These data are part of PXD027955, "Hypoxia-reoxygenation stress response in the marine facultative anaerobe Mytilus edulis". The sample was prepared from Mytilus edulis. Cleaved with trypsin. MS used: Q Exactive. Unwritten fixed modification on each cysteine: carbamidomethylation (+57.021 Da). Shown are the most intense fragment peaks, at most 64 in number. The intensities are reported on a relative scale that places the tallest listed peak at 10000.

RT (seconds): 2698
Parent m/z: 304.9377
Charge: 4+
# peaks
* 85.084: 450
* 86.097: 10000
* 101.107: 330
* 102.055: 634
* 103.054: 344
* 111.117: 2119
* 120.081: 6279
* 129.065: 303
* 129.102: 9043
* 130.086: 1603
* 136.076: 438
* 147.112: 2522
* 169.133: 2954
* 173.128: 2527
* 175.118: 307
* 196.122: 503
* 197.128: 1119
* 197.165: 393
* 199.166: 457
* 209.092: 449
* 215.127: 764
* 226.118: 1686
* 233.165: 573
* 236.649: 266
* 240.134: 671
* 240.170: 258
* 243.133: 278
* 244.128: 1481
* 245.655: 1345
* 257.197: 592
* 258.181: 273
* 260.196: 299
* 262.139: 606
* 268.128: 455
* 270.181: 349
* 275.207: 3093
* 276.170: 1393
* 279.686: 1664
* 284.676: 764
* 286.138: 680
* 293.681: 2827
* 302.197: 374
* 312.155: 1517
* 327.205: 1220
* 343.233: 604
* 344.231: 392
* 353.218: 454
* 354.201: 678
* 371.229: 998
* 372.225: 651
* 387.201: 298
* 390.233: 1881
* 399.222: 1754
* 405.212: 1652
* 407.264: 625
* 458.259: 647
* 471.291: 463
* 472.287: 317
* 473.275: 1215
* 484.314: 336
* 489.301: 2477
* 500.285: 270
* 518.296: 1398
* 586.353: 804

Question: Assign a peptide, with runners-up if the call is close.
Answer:
1) FKELLPVDKK: 99%

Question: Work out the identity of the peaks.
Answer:
y_1 147.112
y_2 275.207
y_3 390.233
y_4 489.301
y_5 586.353
y_5++ 293.681
y_5+++ 196.122
b_2 276.170
b_3 405.212
b_4 518.296
y_1-H2O 129.102
y_1-NH3 130.086
y_2-H2O 257.197
y_2-NH3 258.181
y_3-H2O 372.225
y_4-H2O 471.291
y_5-H2O++ 284.676
b_3-H2O 387.201
b_4-H2O 500.285
int. PV-CO 169.133
int. PV 197.128
int. EL 243.133
int. DK 244.128
int. PVD 312.155
int. KEL-H2O 353.218
int. KEL 371.229
int. KELL 484.314
immonium L/I 86.097
immonium K 101.107
immonium E 102.055
immonium F 120.081

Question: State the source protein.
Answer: E1.1.1.30 (MEDL_68678, A0A8S3VJH1), residues 50 to 59.

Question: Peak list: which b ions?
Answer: b2, b3 and b4.

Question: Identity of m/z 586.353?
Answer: The signal at m/z 586.353 is annotated y_5: the last 5 residues (PVDKK), charge 1+.

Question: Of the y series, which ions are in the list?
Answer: y1, y2, y3, y4 and y5.